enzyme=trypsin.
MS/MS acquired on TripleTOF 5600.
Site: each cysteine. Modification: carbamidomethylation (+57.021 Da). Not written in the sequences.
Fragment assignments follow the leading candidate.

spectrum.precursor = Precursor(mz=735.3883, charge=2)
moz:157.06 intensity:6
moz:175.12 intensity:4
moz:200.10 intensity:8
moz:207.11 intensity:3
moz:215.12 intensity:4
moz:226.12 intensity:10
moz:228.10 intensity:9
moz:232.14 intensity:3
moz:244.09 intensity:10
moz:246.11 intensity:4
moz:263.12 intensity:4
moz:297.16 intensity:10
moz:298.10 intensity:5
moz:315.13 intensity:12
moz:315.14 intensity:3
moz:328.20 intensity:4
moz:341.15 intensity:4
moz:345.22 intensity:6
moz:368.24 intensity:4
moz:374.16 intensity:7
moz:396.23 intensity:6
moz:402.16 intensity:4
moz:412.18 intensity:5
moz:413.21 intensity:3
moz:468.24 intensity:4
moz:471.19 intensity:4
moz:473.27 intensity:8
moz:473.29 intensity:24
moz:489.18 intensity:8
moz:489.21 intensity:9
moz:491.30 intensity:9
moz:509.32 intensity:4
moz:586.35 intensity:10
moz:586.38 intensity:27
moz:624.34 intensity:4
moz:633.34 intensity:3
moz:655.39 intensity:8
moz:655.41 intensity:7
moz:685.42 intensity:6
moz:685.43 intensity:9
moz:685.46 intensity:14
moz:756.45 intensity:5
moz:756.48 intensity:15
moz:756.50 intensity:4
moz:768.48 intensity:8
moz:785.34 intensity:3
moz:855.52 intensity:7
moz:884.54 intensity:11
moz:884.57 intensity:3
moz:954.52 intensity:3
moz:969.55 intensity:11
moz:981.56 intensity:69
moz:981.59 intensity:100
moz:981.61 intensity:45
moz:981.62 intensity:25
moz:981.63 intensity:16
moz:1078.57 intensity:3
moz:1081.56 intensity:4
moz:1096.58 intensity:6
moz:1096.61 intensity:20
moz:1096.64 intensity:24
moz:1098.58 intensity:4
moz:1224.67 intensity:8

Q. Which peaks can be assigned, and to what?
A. 157.06 b2-H2O+, 175.12 y1+, 215.12 y2-NH3+, 228.10 b3-H2O+, 232.14 y2+, 246.11 b3+, 297.16 internal PQA, 315.13 internal AQD, 345.22 y3+, 374.16 b4+, 396.23 internal PQAV, 402.16 internal SAQD, 412.18 internal AQDP, 471.19 b5-H2O+, 491.30 y10++, 586.38 y6+, 685.43 y7+, 756.48 y8+, 785.34 b8+, 884.54 y9+, 981.59 y10+, 1096.61 y11+, 1224.67 y12+

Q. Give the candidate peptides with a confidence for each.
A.
  SSAQDPQAVLGALGR, firm

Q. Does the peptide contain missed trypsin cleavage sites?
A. Missed cleavages: none.